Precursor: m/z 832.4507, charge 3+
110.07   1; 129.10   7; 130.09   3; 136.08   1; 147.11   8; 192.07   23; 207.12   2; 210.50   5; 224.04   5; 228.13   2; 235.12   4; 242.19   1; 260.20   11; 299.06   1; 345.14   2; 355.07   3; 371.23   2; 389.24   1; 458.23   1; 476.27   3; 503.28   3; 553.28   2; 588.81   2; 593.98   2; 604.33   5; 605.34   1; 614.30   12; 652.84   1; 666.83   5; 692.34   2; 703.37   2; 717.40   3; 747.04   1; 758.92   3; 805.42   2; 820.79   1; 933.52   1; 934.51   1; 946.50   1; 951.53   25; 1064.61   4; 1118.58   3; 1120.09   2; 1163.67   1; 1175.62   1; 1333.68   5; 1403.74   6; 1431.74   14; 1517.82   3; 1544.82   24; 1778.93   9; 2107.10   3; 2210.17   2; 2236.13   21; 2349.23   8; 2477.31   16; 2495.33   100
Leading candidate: ERRGDYLGGTVQVIPHITNELK
Confidence in the match: 0.99
Not ruled out: none in contention
Formula: C109H179N33O34
Bond coverage: 12 of 21
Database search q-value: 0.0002
Species: Bacillus subtilis
Precursor neutral mass: 2494.330 Da
Annotated peaks:
110.07: Imm-H
129.10: y_1-H2O+
130.09: y_1-NH3+
136.08: Imm-Y
147.11: y_1+
207.12: int. PH-CO
228.13: int. VQ
235.12: int. PH
242.19: y_2-H2O+
260.20: y_2+
345.14: int. TNE
371.23: y_3-H2O+
389.24: y_3+
476.27: y_8++
503.28: y_4+
553.28: b_10++
604.33: y_5+
614.30: b_5+
666.83: b_12++
717.40: y_6+
933.52: y_8-H2O+
934.51: y_8-NH3+
946.50: b_17++
951.53: y_8+
1064.61: y_9+
1118.58: b_20++
1163.67: y_10+
1403.74: a_13+
1431.74: b_13+
1544.82: b_14+
1778.93: b_16+
2107.10: b_19+
2210.17: y_20+
2236.13: b_20+
2349.23: b_21+
2495.33: precursor+

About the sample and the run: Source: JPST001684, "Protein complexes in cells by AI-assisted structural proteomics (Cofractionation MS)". The specimen is from Bacillus subtilis subsp. subtilis str. 168. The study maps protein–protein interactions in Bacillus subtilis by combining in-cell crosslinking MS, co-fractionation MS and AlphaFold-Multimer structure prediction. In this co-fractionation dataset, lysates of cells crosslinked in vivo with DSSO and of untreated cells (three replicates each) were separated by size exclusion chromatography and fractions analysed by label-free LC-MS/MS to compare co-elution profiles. Protein cleavage by trypsin. Analysis was carried out on Q Exactive.